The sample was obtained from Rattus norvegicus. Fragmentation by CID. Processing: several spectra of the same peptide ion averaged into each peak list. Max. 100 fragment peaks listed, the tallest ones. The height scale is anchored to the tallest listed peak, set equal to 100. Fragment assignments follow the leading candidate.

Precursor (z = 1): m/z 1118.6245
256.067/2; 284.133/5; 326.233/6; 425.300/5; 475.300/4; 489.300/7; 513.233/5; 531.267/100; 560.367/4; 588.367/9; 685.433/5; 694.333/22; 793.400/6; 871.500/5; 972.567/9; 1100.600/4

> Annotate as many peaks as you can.
531.27 y4, 694.33 y5, 793.40 y6, 326.23 b3, 425.30 b4, 588.37 b5, 685.43 b6, 871.50 b7, 972.57 b8, 513.23 y4-18, 1100.60 precursor-18, 475.30 int LVVY

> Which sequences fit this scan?
1) LLVVYPWTQ - 99%

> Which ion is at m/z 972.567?
For m/z 972.567, the assignment is b8: the first 8 residues (LLVVYPWT), charge 1+.

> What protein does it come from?
Hemoglobin subunit beta-2 (P11517), residues 32 to 40; it is shared, with other genes numbering 1.

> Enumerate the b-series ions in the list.
b3, b4, b5, b6, b7 and b8.